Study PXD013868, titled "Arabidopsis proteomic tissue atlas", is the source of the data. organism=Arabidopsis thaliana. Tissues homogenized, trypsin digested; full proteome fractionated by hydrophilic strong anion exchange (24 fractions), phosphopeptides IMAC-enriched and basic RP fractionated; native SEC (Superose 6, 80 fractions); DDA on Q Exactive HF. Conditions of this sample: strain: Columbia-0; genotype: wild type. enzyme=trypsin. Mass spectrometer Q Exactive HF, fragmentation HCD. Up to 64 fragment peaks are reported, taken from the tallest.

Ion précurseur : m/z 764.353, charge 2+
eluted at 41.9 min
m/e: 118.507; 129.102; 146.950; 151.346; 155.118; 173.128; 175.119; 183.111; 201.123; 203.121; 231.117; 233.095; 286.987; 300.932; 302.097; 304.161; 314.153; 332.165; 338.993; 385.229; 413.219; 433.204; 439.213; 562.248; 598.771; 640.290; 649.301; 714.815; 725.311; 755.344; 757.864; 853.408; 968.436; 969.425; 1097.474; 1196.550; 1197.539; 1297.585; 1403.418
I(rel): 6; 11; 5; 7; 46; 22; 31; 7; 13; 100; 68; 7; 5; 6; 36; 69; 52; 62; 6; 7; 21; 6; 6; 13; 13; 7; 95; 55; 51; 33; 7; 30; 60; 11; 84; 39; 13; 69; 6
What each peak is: 173.128 is TV-CO internal; 175.119 is y_1; 183.111 is TV-H2O internal; 201.123 is TV internal; 203.121 is a_2; 231.117 is b_2; 233.095 is MT internal; 304.161 is y_2; 314.153 is b_3-H2O; 332.165 is b_3; 413.219 is b_4-H2O; 433.204 is y_3; 562.248 is y_4; 598.771 is y_9^2+; 640.290 is y_10-H2O^2+; 649.301 is y_10^2+; 714.815 is y_11^2+; 725.311 is y_5; 755.344 is prec-H2O^2+; 853.408 is y_6; 968.436 is y_7; 1097.474 is y_8; 1196.550 is y_9; 1297.585 is y_10
Potential peptides:
1. VMTVEDKYEEER	99%
Calculated mass: 1526.6923 Da
Matched intensity: 85%
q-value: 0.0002
Neutral mass: 1526.691 Da
Residues whose order the peaks leave open: none